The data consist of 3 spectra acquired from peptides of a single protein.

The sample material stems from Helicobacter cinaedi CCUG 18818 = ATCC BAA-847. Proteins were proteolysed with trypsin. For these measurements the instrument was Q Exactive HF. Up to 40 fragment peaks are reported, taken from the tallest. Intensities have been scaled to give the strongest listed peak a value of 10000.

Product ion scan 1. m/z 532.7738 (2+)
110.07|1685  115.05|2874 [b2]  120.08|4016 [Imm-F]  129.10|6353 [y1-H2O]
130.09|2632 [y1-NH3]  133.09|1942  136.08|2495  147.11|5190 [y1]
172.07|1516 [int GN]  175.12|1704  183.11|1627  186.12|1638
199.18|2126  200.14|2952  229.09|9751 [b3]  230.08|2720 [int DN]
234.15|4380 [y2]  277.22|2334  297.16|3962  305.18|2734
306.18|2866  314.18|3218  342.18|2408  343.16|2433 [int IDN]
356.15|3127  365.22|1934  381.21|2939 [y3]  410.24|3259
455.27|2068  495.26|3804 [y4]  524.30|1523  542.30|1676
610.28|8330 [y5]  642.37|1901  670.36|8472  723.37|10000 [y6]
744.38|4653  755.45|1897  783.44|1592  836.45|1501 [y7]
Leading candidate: GGNIIDNFSK
ID confidence: secure, 99%
Other candidates: none close

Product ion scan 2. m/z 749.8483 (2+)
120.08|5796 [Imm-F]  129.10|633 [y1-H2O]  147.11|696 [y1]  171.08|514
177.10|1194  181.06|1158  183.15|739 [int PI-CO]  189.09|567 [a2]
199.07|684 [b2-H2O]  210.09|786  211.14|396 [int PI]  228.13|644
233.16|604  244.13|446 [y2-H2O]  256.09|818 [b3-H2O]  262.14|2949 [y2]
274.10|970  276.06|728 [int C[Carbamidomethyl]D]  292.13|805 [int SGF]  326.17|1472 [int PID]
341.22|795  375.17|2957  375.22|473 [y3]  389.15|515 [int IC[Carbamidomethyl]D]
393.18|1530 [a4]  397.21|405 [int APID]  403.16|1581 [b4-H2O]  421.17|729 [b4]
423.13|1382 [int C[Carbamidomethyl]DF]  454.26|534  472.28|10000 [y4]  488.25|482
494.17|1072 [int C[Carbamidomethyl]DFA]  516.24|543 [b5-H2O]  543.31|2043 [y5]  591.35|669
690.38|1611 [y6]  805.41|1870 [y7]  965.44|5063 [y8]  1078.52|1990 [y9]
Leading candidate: ESGFIC[Carbamidomethyl]DFAPIDK
ID confidence: secure, 99%
Other candidates: none close

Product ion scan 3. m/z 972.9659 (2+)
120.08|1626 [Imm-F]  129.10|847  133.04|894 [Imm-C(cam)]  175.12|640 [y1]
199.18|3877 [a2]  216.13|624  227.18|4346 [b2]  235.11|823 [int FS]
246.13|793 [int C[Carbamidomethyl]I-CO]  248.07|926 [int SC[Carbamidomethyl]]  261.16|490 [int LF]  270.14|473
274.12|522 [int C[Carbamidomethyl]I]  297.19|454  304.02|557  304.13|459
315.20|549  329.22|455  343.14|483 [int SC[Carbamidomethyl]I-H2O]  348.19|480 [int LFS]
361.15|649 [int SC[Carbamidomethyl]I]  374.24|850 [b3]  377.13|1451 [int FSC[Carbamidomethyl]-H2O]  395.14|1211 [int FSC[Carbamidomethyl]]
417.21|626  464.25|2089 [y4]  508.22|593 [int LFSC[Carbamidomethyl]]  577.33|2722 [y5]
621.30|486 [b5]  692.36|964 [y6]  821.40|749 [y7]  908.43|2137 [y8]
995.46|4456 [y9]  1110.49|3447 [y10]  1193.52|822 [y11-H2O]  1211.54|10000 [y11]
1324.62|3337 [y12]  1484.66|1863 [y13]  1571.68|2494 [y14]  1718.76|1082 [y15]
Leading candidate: ILFSC[Carbamidomethyl]ITDSSEDISTTR
ID confidence: secure, 99%
Other candidates: none close

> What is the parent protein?
Glutathionespermidine synthetase (ygiC, A0AAI8MIC8).

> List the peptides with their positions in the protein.
ILFSCITDSSEDISTTR (178-194), ESGFICDFAPIDK (202-214), GGNIIDNFSK (374-383).

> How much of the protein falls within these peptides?
The protein has 390 residues and they cover 40 of them (10%).